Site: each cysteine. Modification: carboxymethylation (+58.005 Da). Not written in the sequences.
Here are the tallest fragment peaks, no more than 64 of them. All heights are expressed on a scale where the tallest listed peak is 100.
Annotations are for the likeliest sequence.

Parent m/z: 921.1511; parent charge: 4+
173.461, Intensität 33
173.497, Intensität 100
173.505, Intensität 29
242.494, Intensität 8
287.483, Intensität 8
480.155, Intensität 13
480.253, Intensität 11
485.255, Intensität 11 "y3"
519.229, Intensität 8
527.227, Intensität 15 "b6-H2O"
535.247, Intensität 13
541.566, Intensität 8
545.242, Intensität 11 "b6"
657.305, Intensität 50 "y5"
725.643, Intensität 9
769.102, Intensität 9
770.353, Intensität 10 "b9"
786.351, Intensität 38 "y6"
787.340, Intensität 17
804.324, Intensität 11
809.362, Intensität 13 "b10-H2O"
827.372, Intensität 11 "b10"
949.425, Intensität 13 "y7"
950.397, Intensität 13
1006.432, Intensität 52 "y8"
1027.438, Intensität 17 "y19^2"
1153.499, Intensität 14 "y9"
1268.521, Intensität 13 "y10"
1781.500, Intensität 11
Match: GSQGSQGPAGP(ox)P(ox)GPP(ox)GPPGP(ox)PGPSGGGYDFGYEGDFYR
Estimated probability: 0.05
Alternative assignments: GSQGSQGPAGP(ox)P(ox)GPPGPP(ox)GP(ox)PGPSGGGYDFGYEGDFYR [0.05]; GSQGSQGPAGP(ox)P(ox)GP(ox)PGPPGPP(ox)GPSGGGYDFGYEGDFYR [0.05]; GSQGSQGPAGPP(ox)GP(ox)P(ox)GPPGP(ox)PGPSGGGYDFGYEGDFYR [0.05]; something else [0.80]

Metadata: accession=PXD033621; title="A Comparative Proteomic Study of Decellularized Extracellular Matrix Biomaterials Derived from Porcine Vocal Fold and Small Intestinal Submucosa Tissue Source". The specimen is from Sus scrofa. Experimental condition: material: vocal fold; treatment: native (not decellularized). Enzymatic digestion was performed using trypsin. Acquired on Orbitrap Fusion.